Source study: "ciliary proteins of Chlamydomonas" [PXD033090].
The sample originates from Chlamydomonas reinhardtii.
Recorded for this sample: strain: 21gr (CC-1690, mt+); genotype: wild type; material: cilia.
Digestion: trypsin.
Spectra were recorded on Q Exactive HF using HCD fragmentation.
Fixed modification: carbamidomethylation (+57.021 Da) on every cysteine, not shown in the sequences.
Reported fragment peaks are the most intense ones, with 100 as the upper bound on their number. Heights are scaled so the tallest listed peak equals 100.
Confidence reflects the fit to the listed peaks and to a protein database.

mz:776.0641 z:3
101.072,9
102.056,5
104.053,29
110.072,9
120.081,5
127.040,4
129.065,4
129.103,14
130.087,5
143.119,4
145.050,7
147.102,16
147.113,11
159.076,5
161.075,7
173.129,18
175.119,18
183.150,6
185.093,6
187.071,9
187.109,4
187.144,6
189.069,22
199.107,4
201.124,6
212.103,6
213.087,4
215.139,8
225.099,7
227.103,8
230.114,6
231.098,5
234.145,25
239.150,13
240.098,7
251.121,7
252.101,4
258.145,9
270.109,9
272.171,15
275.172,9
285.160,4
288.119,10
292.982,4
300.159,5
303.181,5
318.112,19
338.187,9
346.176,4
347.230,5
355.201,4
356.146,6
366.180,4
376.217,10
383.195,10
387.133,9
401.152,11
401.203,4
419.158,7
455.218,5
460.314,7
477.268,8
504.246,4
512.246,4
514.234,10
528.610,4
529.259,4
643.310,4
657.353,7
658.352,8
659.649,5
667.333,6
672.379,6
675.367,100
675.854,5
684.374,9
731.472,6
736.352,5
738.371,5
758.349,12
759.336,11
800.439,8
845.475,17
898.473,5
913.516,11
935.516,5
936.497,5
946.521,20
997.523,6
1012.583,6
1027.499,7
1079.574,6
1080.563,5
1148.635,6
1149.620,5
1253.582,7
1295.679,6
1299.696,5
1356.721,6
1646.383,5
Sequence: MGETILSHTGPGAQTGIPTTTQK, 99%
Modifications: none
Formula: C98H164N28O35S
Calculated monoisotopic mass: 2325.1635 Da
From protein: Uncharacterized protein (CHLRE_11g469000v5, A8JC52)
Precursor neutral mass: 2325.170 Da
Stretches of unproven order: M1-G2, I5-T9, P11-Q14, G16-I17, P18-T19
Fragment matches:
ion	m/z
y1	147.113
y2	275.172
y3	376.217
y4	477.268
y6	675.367
y6 2+	338.187
y8	845.475
y9	946.521
y13	1299.696
y14	1356.721
b2	189.069
b3	318.112
b4	419.158
y1-H2O	129.103
y1-NH3	130.087
y2-NH3	258.145
y6-H2O	657.353
b4-H2O	401.152
b5-H2O	514.234
a2	161.075
int. GPG	212.103
int. GET-H2O	270.109
int. GET	288.119
int. GETI	401.203
int. PGAQTG	512.246
int. PTTTQ	529.259
imm Q	101.072
imm E	102.056
imm M	104.053
imm H	110.072